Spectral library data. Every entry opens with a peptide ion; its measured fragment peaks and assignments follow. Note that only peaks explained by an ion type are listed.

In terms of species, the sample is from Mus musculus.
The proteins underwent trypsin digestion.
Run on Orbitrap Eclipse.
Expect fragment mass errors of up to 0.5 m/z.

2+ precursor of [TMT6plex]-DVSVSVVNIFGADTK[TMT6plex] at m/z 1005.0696
1030.49=14 <b8 13C>
1029.61=19 <b8>
915.56=13 <b7>
867.40=20 <y6>
816.48=22 <b6>
799.37=11 <b6-H2O 13C>
798.41=21 <b6-H2O>
788.53=10 <a6>
720.30=18 <y5>
718.35=31 <b5 13C>
717.44=63 <b5>
700.33=12 <b5-H2O 13C>
699.39=30 <b5-H2O>
689.34=10 <a5>
631.42=12 <b4 13C>
630.39=39 <b4>
602.39=23 <a4>
592.38=9 <y3>
532.45=33 <b3 13C>
531.32=81 <b3>
513.30=15 <b3-H2O>
503.45=11 <a3>
478.28=26 <y2 13C>
477.29=72 <y2>
445.29=14 <b2 13C>
444.32=49 <b2>
416.29=42 <a2>
376.32=22 <y1>
345.19=100 <b1>
Reliability: almost certain, 99%